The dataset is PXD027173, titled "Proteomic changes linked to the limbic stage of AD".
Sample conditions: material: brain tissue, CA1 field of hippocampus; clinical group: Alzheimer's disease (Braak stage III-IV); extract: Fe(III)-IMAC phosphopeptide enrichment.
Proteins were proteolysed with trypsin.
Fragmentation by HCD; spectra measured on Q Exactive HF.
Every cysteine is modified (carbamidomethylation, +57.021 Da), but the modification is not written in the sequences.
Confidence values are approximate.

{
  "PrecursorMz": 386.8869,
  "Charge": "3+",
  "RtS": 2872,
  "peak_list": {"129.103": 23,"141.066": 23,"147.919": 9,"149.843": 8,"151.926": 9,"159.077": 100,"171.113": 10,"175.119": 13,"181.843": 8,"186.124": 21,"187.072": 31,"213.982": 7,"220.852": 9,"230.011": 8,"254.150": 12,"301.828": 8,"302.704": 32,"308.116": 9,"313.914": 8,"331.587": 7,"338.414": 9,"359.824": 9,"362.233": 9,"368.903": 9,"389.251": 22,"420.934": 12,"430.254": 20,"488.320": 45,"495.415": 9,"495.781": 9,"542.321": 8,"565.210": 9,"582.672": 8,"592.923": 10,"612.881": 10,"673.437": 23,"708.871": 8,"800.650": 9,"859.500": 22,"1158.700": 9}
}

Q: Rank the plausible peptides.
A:
1) DAIGEGKVTLR, high

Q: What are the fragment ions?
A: 175.12 [y(1) +R] | 389.25 [y(3) +TL] | 488.32 [y(4) +V] | 673.44 [y(6) +GK] | 859.50 [y(8) +GE] | 430.25 [y(8)²⁺] | 187.07 [b(2) +DA] | 186.12 [y(3)-H2O²⁺] | 159.08 [a(2)] | 171.11 [internal IG]

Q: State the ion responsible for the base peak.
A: The peak at m/z 159.077 is assigned to a(2), which represents the first 2 residues (DA), charge 1+, minus CO.